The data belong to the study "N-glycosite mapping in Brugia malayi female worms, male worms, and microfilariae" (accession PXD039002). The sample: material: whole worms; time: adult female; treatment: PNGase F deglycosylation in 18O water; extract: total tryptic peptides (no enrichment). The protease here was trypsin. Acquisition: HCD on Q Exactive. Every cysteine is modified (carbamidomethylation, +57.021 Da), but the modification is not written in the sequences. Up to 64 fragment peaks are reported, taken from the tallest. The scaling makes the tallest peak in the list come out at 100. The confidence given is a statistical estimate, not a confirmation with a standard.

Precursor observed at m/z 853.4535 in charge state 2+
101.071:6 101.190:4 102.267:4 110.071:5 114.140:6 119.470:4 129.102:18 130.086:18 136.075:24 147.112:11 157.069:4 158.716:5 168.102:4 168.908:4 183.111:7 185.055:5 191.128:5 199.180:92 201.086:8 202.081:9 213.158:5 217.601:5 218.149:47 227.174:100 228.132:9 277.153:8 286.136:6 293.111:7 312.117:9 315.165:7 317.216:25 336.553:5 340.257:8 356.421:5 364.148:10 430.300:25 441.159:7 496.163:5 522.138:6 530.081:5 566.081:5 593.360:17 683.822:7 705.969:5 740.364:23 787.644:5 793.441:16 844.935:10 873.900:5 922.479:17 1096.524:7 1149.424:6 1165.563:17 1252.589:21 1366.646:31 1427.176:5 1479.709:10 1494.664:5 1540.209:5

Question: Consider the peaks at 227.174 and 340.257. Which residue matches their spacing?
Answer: The gap amounts to 113.083; the matching residue is leucine or isoleucine (L/I) at residue mass 113.084.

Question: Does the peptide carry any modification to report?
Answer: The answer is no.

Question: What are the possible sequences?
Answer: LLLNSDQEAEYLVAK
Estimated probability: 99%

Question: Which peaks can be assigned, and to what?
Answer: b2 227.174, a2 199.180, y2 218.149, y12 1366.646, y4 430.300, y3 317.216, immonium Y 136.075, y13^2 740.364, y11 1252.589, y1-17 130.086, y1-18 129.102, y5 593.360, y10 1165.563, y8 922.479, y7 793.441, y1 147.112, y13 1479.709, internal AEY 364.148, precursor-17^2 844.935, internal NS 202.081, internal LN 228.132, b3 340.257, internal EA 201.086, internal YL 277.153, internal EY 293.111, y12^2 683.822, internal LNS 315.165, immonium Q 101.071, internal LV 213.158